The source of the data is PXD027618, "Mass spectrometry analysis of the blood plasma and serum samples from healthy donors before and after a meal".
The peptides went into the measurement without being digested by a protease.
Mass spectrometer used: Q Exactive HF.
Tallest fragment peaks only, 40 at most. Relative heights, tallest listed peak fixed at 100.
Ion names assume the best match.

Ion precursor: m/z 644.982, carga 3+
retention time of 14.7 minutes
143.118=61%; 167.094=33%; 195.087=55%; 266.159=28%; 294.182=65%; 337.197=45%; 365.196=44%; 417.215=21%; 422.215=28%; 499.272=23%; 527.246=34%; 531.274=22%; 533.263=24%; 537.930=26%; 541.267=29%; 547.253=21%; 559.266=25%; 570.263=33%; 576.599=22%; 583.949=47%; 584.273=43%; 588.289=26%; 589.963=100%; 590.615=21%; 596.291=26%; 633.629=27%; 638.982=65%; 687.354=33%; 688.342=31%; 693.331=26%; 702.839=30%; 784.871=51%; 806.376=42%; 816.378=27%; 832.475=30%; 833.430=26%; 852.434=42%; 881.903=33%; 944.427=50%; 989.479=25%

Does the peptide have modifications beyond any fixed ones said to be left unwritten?
Modifications to report: none.

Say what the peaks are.
294.182 is y2 | 852.434 is y8 | 989.479 is y9 | 784.871 is y14^2 | 881.903 is y16^2 | 365.196 is b4 | 422.215 is b5 | 559.266 is b6 | 688.342 is b7 | 816.378 is b8 | 944.427 is b9 | 541.267 is b10^2 | 143.118 is a2 | 337.197 is a4 | 531.274 is a6 | 638.982 is prec-H2O^3 | 167.094 is GH-CO internal | 195.087 is GH internal | 266.159 is HK internal

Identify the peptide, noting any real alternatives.
GLGHGHEQQHGLGHGHKF
P(correct): 99%
Competing matches: -

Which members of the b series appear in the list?
b4, b5, b6, b7, b8, b9 and b10.